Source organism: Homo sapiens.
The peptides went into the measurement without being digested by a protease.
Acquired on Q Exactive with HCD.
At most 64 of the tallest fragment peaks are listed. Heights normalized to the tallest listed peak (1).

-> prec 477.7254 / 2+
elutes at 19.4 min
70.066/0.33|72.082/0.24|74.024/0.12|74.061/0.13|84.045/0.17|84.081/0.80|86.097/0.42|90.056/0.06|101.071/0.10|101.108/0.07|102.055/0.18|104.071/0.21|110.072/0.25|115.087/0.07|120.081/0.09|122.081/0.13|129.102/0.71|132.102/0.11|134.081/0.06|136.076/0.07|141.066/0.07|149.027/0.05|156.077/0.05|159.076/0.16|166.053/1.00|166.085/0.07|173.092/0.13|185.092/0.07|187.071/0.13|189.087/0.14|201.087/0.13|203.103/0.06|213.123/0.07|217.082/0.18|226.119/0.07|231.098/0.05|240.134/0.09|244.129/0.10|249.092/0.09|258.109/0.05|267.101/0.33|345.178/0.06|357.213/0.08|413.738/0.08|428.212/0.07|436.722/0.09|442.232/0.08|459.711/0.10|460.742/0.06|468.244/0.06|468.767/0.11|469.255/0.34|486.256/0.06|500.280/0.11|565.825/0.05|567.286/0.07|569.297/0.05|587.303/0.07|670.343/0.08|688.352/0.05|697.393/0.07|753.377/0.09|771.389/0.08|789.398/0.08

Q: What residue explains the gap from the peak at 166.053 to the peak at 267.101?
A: The match is threonine (T): gap 101.048, residue mass 101.048.

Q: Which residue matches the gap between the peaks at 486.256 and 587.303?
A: The peaks are 101.047 apart, matching threonine (T) with residue mass 101.048.

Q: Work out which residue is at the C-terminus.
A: Methionine, M.

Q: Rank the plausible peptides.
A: KDIETTTM(ox)
Estimated confidence: firm, 99%

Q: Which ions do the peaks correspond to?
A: Imm-T 74.061; Imm-E-H2O 84.045; Imm-K-NH3 84.081; Imm-L/I 86.097; a1+ 101.108; Imm-E 102.055; y1+ 166.053; y2-CH4SO+ 203.103; b2-H2O+ 226.119; b2+ 244.129; y2-H2O+ 249.092; y2+ 267.101; b3+ 357.213; b4-H2O+ 468.244; b4+ 486.256; b5-H2O+ 569.297; b5+ 587.303; b6-H2O+ 670.343; b6+ 688.352; b7-H2O+ 771.389; b7+ 789.398